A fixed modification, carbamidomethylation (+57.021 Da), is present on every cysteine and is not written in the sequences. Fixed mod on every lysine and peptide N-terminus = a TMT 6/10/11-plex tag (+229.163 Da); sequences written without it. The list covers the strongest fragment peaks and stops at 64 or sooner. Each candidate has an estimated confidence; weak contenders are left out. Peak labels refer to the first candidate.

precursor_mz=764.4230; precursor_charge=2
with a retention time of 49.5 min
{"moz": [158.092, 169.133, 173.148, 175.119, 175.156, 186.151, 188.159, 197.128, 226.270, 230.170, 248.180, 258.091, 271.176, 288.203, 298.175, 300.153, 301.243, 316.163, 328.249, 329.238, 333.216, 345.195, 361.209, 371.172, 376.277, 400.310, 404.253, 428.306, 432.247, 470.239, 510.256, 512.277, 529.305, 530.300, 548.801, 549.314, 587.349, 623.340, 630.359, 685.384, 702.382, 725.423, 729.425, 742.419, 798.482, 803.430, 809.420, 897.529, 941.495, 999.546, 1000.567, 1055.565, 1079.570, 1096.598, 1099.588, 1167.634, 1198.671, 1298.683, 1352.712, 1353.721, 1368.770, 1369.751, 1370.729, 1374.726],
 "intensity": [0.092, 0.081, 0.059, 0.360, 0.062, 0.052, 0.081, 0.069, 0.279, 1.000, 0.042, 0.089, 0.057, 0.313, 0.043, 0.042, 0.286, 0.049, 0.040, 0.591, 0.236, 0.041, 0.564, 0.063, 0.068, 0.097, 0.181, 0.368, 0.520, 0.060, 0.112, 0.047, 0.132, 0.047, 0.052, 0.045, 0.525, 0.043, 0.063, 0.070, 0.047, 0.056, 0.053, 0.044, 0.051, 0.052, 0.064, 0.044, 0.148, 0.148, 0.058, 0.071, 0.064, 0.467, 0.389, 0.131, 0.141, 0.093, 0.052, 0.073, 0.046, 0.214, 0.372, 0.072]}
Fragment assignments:
- 175.119: y1+
- 288.203: y2+
- 587.349: y5+
- 702.382: y6+
- 803.430: y7+
- 999.546: y9+
- 1096.598: y10+
- 548.801: y10++
- 1167.634: y11+
- 361.209: b1+
- 432.247: b2+
- 529.305: b3+
- 725.423: b5+
- 941.495: b7+
- 1353.721: b11+
- 158.092: y1-NH3+
- 271.176: y2-NH3+
- 1079.570: y10-NH3+
- 333.216: a1+
- 404.253: a2+
- 169.133: internal PV-CO
- 197.128: internal PV
- 298.175: internal PVT
- 300.153: internal LGE
- 510.256: internal PPVTD
- 623.340: internal PPVTDL
- 230.170: tag ion
Putative peptide: MAPPVTDLGELR, 99%
Modifications: only the fixed ones
Molecular formula: C64[13C]4H115N16[15N]O20S
Monoisotopic mass: 1526.8330 Da
Precursor error: -1.0 ppm
Intensity explained: 56%
Bonds covered: 8 of 11
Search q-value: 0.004
From protein: Oxygen-dependent coproporphyrinogen-III oxidase, mitochondrial (CPOX, P36551)
Protein positions: 131-142
Residues the ladder does not order: P4-V5, L8-E10

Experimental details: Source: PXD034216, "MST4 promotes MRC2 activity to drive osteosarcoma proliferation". Organism: Homo sapiens. Sample details: strain: SaOS-2; material: osteosarcoma cells; tmt mix: MST4 overexpression and empty vector control, three replicates each. The peptides result from digestion with trypsin. Measured on Orbitrap Fusion (HCD).